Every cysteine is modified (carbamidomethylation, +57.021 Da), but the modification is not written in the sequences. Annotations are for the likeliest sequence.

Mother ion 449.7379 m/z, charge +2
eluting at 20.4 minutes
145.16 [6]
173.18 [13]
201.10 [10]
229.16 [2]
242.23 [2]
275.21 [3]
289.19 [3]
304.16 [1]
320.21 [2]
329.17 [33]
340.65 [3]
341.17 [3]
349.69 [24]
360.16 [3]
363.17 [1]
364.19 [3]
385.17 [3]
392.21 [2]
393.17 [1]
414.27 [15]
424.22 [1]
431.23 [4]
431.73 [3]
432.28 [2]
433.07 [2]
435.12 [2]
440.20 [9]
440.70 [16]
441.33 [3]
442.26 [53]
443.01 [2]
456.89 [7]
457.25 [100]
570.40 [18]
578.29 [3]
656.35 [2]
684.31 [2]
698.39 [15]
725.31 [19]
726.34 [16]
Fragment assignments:
| m/z | ion |
|---|---|
| 173.18 | a2 |
| 201.10 | b2 |
| 229.16 | y5^2 |
| 289.19 | y3 |
| 329.17 | b3 |
| 349.69 | y7^2 |
| 360.16 | y4 |
| 414.27 | y8^2 or a4 |
| 424.22 | b4-18 |
| 440.20 | y5-17 |
| 440.70 | precursor-18^2 |
| 442.26 | b4 |
| 457.25 | y5 |
| 570.40 | y6 |
| 698.39 | y7 |
Possible identities:
* AEQIPAGGR, 0.99
Molecular formula: C37H63N13O13
Theoretical neutral mass: 897.4668 Da
Bond coverage: 5 of 8
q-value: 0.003
From protein: Uncharacterized protein (AB1Y20_017495, A0AB34JNG4)
Location: 33-41
Residues the ladder does not order: A1-E2, G7-R9

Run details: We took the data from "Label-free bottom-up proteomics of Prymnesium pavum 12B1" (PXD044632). Biological source: Prymnesium parvum. Cleaved with trypsin. The measurements used Orbitrap Fusion as the mass spectrometer and CID for fragmentation. The fragment scans are low resolution (about ±0.5 m/z).